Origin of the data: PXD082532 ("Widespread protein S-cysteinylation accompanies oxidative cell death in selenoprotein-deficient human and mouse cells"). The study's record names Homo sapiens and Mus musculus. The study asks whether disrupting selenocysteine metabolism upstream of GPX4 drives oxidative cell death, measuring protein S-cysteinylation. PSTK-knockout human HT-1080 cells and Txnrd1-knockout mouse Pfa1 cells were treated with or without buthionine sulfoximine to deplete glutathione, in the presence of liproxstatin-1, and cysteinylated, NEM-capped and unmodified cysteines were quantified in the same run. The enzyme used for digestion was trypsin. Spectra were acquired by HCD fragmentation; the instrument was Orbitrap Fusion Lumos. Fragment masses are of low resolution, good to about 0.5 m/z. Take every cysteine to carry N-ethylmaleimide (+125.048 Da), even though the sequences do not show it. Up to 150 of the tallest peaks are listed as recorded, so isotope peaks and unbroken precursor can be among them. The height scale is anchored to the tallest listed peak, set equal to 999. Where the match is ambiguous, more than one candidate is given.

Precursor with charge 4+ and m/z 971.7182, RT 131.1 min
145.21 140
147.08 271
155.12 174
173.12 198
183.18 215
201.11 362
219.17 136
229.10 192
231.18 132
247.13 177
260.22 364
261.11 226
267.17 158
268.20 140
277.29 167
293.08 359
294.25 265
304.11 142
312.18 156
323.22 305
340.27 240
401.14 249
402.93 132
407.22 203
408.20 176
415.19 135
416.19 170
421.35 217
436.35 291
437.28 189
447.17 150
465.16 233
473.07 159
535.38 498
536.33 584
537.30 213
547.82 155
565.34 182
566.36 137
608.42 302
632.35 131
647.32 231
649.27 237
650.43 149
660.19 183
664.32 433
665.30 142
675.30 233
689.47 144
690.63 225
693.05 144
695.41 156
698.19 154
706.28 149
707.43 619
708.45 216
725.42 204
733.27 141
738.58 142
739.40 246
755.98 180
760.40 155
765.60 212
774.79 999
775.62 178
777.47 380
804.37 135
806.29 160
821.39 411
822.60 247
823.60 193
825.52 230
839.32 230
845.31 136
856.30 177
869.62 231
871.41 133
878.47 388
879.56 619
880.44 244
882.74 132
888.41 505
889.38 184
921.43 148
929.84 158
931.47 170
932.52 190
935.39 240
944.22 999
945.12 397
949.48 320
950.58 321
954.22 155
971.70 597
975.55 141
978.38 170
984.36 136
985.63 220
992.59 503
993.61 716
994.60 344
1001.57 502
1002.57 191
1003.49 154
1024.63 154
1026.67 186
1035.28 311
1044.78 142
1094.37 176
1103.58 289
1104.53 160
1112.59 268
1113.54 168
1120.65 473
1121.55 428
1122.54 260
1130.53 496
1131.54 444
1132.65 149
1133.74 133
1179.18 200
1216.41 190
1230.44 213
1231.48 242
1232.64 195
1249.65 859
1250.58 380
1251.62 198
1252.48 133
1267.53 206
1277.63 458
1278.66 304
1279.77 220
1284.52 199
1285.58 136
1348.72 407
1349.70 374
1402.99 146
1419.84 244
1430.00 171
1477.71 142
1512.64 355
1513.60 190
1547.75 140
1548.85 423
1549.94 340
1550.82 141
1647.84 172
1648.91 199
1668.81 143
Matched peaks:
m/z 147.08: y1 +K
m/z 260.22: y2 +L
m/z 407.22: y3 +F
m/z 536.33: y4 +E
m/z 664.32: y5 +Q
m/z 777.47: y6 +L
m/z 992.59: y8 +NT
m/z 1120.65: y9 +Q
m/z 1249.65: y10 +E
m/z 1348.72: y11 +V
m/z 1419.84: y12 +A
m/z 1548.85: y13 +E
m/z 1647.84: y14 +V
m/z 173.12: b2 +AT
m/z 608.42: b6
m/z 707.43: b7 +V
m/z 821.39: b8 +N
m/z 993.61: b10 +GD
m/z 1512.64: b13 +QYC
m/z 647.32: y5-NH3
m/z 760.40: y6-NH3
m/z 155.12: b2-H2O
m/z 878.47: y7 or b9
m/z 975.55: b10-H2O or y8-NH3
m/z 1103.58: b11-H2O or y9-NH3
m/z 537.30: y4 13C
m/z 665.30: y5 13C
m/z 708.45: b7 13C
m/z 994.60: b10 13C
m/z 1250.58: y10 13C
m/z 1349.70: y11 13C
m/z 1513.60: b13 13C
m/z 1549.94: y13 13C
m/z 1648.91: y14 13C
Sequence: ATPPQIVNGDQYCGDYELFVEAVEQNTLQEFLK
How sure: 99%
Molecular formula: C174H259N41O58S
Calculated mass: 3882.8298 Da
Backbone bonds with an ion: 19 of 32
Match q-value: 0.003
Taxon: Homo sapiens
Measured neutral mass: 3882.844 Da